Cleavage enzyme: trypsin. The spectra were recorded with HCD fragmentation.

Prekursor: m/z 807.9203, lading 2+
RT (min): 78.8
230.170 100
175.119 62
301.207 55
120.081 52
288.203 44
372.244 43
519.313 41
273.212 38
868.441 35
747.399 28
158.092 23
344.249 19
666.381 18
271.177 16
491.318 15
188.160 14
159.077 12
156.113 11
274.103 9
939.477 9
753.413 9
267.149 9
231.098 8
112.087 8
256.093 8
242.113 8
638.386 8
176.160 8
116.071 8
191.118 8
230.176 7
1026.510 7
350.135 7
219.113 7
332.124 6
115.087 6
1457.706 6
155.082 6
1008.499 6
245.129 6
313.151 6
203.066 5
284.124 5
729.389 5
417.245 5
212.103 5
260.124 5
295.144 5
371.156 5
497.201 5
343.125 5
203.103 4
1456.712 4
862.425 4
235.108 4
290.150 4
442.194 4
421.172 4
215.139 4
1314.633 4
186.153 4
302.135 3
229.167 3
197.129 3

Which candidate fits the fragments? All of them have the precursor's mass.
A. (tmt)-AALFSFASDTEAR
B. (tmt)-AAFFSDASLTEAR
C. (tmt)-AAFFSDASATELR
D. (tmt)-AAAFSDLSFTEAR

Answer: C ((tmt)-AAFFSDASATELR). Match counts for b and y ions: 4 for A, 12 for B, 14 for C and 4 for D.

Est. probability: 99%
Explained peaks: 175.119 y1, 288.203 y2, 417.245 y3, 747.399 y7, 862.425 y8, 1314.633 y12, 301.207 b1, 372.244 b2, 519.313 b3, 666.381 b4, 753.413 b5, 868.441 b6, 939.477 b7, 1026.510 b8, 158.092 y1-NH3, 271.177 y2-NH3, 729.389 y7-H2O, 1008.499 b8-H2O, 273.212 a1, 344.249 a2, 491.318 a3, 638.386 a4, 159.077 int(AS), 191.118 int(AF-CO), 203.066 int(SD), 203.103 int(TE-CO), 219.113 int(AF), 231.098 int(TE), 235.108 int(FS), 242.113 int(SAT-H2O), 256.093 int(SDA-H2O), 260.124 int(SAT), 267.149 int(FF-CO), 274.103 int(SDA), 284.124 int(ATE-H2O), 295.144 int(FF), 302.135 int(ATE), 332.124 int(FSD-H2O), 350.135 int(FSD), 421.172 int(FSDA), 497.201 int(FFSD), 112.087 imm. R-NH3, 120.081 imm. F, 230.170 intact tag